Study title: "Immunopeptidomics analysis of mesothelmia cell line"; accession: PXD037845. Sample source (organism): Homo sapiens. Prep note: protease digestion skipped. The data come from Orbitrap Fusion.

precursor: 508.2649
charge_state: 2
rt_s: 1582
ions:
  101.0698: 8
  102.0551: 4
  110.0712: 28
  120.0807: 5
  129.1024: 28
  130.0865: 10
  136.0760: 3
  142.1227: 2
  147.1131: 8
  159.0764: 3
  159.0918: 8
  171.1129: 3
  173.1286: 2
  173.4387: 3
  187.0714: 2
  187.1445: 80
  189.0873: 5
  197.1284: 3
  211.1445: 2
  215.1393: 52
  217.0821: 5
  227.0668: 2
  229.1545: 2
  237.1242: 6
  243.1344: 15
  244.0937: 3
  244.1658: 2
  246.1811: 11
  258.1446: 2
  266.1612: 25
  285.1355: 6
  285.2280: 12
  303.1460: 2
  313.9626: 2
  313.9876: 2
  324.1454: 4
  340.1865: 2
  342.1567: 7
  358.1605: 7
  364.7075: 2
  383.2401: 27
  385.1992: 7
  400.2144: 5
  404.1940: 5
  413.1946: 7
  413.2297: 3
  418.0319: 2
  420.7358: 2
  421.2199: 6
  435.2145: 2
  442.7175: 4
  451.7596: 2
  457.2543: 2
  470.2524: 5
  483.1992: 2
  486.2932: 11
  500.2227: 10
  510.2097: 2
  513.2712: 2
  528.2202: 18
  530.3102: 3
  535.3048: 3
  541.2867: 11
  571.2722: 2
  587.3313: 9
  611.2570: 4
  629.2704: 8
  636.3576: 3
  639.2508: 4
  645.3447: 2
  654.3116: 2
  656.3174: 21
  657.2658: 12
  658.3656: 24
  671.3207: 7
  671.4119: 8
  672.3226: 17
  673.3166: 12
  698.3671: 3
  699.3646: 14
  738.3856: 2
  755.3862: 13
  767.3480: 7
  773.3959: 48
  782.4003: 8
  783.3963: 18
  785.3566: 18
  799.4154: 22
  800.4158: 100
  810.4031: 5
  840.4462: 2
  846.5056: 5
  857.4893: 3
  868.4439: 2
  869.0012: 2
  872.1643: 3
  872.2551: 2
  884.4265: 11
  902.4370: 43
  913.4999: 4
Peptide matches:
1. IEDAGFHKV (0.99)
Chemical formula: C46H70N12O14; Calculated monoisotopic mass: 1014.5134 Da; Mass error: +1.8 ppm; Intensity explained: 33%; Bond coverage: 7 of 8; Taxon: Homo sapiens; Neutral mass: 1014.515 Da; Residues whose order the peaks leave open: K8-V9
Assigned peaks: {"102.06": "imm. E", "110.07": "imm. H", "120.08": "imm. F", "215.14": "a2", "229.15": "y2-NH3", "243.13": "b2", "244.09": "int DAG", "246.18": "y2", "342.16": "int GFH", "358.16": "b3", "383.24": "y3", "413.19": "int AGFH", "413.23": "int FHK", "442.72": "y8-H2O^2", "470.25": "int GFHK", "530.31": "y4", "587.33": "y5", "658.37": "y6", "755.39": "y7-H2O", "773.40": "y7", "884.43": "y8-H2O", "902.44": "y8"}